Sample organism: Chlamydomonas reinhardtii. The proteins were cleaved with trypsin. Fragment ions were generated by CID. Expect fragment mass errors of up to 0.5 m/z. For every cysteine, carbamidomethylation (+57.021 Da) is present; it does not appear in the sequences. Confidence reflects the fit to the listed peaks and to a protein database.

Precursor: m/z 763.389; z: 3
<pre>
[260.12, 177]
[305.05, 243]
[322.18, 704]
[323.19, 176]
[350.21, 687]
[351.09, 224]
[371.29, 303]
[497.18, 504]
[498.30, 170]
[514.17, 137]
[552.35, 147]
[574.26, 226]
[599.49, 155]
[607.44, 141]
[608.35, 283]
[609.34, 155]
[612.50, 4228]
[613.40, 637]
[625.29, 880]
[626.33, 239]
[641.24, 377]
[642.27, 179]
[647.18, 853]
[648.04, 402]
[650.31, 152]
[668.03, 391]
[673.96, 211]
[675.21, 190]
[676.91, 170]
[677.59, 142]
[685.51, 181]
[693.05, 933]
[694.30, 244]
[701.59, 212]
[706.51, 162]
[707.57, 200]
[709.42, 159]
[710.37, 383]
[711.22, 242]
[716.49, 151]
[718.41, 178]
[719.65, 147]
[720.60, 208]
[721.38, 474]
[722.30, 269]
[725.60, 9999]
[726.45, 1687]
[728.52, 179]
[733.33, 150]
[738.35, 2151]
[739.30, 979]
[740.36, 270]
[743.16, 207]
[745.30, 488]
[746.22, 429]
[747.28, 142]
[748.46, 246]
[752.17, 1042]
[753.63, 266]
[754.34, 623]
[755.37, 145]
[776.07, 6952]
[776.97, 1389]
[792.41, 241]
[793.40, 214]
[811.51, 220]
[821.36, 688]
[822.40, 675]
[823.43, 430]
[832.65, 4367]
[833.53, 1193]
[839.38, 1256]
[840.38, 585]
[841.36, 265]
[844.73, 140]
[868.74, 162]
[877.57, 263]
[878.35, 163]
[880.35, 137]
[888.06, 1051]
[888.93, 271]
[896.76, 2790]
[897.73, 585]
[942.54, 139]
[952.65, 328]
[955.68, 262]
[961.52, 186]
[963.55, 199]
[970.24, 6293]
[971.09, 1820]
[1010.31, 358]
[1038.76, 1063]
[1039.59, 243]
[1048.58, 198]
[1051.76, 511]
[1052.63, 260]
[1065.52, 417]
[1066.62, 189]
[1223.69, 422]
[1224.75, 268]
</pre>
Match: WYFQITPEPPQSEWKPVR, 99%
PTMs: none
Molecular formula: C110H154N26O28
Calculated monoisotopic mass: 2287.1426 Da
Intensity explained: 64%
Cleavages seen: 8 of 17
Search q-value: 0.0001
Organism: Chlamydomonas reinhardtii
Neutral mass: 2287.145 Da
Peak labels:
y3	371.29
y10	1223.69
y10 2+	612.50
y12 2+	725.60
y13 2+	776.07
y14 2+	832.65
y15 2+	896.76
y16 2+	970.24
y16 3+	647.18
y17 2+	1051.76
b2	350.21
b3	497.18
b4	625.29
b5	738.35
b6	839.38
b8	1065.52
b5-NH3	721.38
b6-H2O	821.36
a2	322.18
b2 iso1	351.09
b3 iso1	498.30
b4 iso1	626.33
b5-NH3 iso1	722.30
b5 iso1	739.30
b6 iso1	840.38
b8 iso1	1066.62
y10 iso1	1224.75